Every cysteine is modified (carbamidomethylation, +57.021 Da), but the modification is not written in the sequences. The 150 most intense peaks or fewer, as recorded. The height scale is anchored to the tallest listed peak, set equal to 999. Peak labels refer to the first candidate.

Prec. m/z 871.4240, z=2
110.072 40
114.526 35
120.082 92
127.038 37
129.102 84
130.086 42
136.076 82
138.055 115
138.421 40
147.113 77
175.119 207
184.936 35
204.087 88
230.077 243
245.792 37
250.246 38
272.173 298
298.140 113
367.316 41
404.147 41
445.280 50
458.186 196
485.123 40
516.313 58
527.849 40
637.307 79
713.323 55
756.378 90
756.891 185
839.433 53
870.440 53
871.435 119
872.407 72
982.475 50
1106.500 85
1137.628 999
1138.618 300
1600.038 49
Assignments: y1-18 (129.102); y1-17 (130.086); y1 (147.113); b2 (230.077); y4 (445.280); b4 (458.186); y5 (516.313); y14^2 (756.891); y11 (1137.628)
Top hit: DNLDM[Oxidation]PPNAELAGQIK [90%]
Modifications: oxidation on M5
Molecular formula: C73H120N20O27S
Calculated monoisotopic mass: 1740.8353 Da
Precursor error: -1.0 ppm
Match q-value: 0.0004
Neutral mass: 1740.833 Da
Residues whose order the peaks leave open: D1-N2, L3-D4, P6-L11, G13-I15

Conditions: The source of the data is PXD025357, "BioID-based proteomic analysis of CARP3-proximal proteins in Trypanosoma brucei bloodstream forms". This sample is of Trypanosoma brucei origin. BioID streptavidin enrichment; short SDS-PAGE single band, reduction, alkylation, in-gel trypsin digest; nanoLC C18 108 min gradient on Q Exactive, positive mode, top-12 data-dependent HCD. Recorded for this sample: material: cells; time: bloodstream form. Digestion: trypsin. Instrument = Q Exactive. Peaks come from MaxQuant's processed lists, in which most multiply charged fragments are given as 1+.